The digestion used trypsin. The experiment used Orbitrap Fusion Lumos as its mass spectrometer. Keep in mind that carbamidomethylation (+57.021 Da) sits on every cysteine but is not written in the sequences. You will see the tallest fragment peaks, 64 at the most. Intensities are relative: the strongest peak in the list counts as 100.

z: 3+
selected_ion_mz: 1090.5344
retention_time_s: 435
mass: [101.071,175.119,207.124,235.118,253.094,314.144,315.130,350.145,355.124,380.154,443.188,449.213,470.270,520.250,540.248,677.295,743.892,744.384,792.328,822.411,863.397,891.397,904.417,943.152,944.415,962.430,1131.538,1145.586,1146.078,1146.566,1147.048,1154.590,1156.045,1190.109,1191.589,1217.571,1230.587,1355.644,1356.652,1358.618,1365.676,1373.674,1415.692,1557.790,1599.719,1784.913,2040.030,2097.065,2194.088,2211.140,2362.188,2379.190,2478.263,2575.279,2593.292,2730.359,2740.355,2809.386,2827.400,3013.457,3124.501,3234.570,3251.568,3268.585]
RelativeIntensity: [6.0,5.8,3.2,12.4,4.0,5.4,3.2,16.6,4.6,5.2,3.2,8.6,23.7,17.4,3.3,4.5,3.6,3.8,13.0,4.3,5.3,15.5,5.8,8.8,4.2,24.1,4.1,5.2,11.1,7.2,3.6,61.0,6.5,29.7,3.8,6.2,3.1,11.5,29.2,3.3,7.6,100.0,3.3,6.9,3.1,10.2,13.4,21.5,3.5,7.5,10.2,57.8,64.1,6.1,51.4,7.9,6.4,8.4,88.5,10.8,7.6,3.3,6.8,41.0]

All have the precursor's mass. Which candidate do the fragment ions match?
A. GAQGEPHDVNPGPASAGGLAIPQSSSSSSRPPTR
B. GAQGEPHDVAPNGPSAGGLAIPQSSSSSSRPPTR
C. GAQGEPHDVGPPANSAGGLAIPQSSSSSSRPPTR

B, sequence GAQGEPHDVAPNGPSAGGLAIPQSSSSSSRPPTR. Matches (b and y ions) = 21 for A, 26 for B and 21 for C.

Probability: 99%
Explained peaks:
175.119	y1
470.270	y4
1373.674	y13
743.892	y14^2
1557.790	y15
1784.913	y18
2040.030	y21
2097.065	y22
2211.140	y23
1154.590	y24^2
2379.190	y25
1190.109	y25^2
2478.263	y26
2593.292	y27
2730.359	y28
1365.676	y28^2
2827.400	y29
3013.457	y31
314.144	b4
443.188	b5
540.248	b6
677.295	b7
792.328	b8
891.397	b9
962.430	b10
1599.719	b18
1131.538	y11-NH3
1355.644	y13-H2O
1356.652	y13-NH3
2194.088	y23-NH3
1145.586	y24-H2O^2
1146.078	y24-NH3^2
2362.188	y25-NH3
2575.279	y27-H2O
2809.386	y29-H2O
3124.501	y32-NH3
944.415	b10-H2O
101.071	a2
863.397	a9
207.124	int PH-CO
235.118	int PH
253.094	int HD
315.130	int QGE
350.145	int PHD
449.213	int PHDV
520.250	int PHDVA